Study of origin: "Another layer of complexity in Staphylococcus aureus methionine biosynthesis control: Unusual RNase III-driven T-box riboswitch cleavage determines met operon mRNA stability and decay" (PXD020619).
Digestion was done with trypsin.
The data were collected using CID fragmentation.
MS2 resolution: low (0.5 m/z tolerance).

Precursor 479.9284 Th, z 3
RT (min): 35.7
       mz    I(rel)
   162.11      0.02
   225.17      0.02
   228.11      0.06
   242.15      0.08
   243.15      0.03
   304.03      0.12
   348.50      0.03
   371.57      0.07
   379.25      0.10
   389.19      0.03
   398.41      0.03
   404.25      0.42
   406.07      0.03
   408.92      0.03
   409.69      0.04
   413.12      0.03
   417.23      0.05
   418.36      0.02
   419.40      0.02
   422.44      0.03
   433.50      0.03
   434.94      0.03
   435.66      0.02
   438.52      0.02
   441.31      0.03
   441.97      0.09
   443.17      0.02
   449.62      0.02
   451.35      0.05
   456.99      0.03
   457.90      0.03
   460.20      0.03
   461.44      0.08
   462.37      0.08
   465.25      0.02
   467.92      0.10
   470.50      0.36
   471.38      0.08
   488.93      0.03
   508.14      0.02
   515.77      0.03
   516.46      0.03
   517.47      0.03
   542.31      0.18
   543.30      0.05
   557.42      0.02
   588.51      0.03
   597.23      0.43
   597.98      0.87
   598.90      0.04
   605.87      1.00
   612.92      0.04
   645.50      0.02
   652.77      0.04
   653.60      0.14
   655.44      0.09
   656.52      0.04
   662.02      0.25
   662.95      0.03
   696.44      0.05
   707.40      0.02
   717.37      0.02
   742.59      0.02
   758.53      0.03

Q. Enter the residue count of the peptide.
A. The peptide has 13 residues.

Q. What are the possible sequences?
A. GGLPNKEPQIQEK
ID confidence: 99%

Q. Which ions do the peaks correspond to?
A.
m/z 404.25: y3
m/z 605.87: y10^2+
m/z 441.97: y11^3+
m/z 228.11: b3
m/z 696.44: b7
m/z 461.44: b9^2+
m/z 653.60: y11-H2O^2+

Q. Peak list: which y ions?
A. y3, y10 and y11.

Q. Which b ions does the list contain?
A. b3, b7 and b9.

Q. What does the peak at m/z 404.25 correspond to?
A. The peak at m/z 404.25 belongs to y3, i.e. the last 3 residues (QEK), charge 1+.